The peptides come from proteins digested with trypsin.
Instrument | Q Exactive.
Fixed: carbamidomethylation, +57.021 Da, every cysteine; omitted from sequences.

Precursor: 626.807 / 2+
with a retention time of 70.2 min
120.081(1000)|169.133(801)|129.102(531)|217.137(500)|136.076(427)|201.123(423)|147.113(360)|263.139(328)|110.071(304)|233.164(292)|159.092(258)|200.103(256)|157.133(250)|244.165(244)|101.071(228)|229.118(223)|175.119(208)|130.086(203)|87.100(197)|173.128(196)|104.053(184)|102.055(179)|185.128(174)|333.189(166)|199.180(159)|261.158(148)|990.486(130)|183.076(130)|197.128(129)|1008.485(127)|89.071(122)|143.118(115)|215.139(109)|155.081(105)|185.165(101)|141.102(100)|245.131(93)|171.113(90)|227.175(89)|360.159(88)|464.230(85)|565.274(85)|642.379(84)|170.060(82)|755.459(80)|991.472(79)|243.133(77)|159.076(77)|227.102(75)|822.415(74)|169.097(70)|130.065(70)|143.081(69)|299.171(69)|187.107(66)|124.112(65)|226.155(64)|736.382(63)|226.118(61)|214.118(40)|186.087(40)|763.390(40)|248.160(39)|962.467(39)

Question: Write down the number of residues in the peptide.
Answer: Number of residues: 11.

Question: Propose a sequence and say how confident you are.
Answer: LMDASGITMWK
Conf.: 99%

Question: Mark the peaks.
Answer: 147.11 y1, 333.19 y2, 464.23 y3, 565.27 y4, 822.42 y7, 1008.49 y9, 245.13 b2, 360.16 b3, 129.10 y1-H2O, 130.09 y1-NH3, 217.14 a2, 104.05 Imm-M, 159.09 Imm-W

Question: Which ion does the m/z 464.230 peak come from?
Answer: You are looking at y3 at m/z 464.230, which corresponds to the last 3 residues (MWK), charge 1+.

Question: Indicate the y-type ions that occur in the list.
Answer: y1, y2, y3, y4, y7 and y9.